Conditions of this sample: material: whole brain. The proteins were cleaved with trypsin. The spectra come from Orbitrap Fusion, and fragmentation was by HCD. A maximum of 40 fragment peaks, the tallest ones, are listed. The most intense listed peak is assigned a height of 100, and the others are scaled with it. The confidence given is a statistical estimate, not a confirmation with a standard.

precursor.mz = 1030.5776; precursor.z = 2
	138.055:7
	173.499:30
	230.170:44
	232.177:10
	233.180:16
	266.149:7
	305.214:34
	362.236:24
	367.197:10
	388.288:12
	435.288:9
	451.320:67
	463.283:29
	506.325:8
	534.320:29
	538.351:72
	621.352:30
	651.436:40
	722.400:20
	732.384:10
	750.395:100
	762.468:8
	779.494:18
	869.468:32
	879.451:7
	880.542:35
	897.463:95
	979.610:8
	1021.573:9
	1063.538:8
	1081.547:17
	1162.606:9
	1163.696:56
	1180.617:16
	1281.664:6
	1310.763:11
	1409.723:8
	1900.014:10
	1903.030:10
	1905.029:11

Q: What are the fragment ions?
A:
* 451.320 = y1+ +K[TMTpro]
* 538.351 = y2+ +S
* 651.436 = y3+ +L
* 779.494 = y4+ +Q
* 880.542 = y5+ +T
* 979.610 = y6+ +V
* 1163.696 = y8+ +PS
* 1310.763 = y9+ +F
* 362.236 = b1+ +[TMTpro]-G
* 463.283 = b2+ +T
* 534.320 = b3+ +A
* 621.352 = b4+ +S
* 750.395 = b5+ +E
* 897.463 = b6+ +F
* 1081.547 = b8+ +PS
* 1180.617 = b9+ +V
* 1281.664 = b10+ +T
* 1409.723 = b11+ +Q
* 762.468 = y4-NH3+
* 732.384 = b5-H2O+
* 879.451 = b6-H2O+
* 1063.538 = b8-H2O+
* 1162.606 = b9-H2O+
* 435.288 = a2+
* 506.325 = a3+
* 722.400 = a5+
* 869.468 = a6+
* 1021.573 = p-H2O++
* 305.214 = intact tag

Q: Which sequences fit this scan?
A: [TMTpro]-GTASEFPSVTQLSK[TMTpro]
Confidence: almost certain